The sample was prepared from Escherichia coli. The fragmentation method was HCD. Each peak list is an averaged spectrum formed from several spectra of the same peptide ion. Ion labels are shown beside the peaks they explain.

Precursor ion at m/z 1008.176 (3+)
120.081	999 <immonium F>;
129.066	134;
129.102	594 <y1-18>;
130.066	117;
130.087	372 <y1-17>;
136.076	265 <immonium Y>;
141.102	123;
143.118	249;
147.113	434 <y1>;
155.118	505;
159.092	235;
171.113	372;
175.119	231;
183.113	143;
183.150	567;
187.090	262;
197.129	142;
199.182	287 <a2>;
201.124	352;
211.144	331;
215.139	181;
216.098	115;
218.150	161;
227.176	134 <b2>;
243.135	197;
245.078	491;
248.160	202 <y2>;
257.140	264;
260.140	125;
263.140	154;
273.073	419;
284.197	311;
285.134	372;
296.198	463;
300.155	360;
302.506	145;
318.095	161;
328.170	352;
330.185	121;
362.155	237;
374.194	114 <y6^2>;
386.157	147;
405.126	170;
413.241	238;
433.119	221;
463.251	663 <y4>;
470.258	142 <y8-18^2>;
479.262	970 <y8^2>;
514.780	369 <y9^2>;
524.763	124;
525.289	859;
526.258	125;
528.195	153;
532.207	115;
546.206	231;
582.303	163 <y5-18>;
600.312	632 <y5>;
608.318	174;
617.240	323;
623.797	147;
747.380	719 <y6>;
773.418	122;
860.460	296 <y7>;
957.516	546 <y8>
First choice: LLHNKRDGVYHC[Carbamidomethyl]LIC[Carbamidomethyl]DAPLFHSQTK - 90%
Modifications: carbamidomethylation on C12 and carbamidomethylation on C15 | Elemental formula: C133H208N40O37S2 | Calculated monoisotopic mass: 3021.5066 Da | Cleavages seen: 9 of 24 | From protein: Peptide methionine sulfoxide reductase MsrB (msrB, P0A746) | Species: Escherichia coli | Order taken from the database: H3-D16, S22-Q23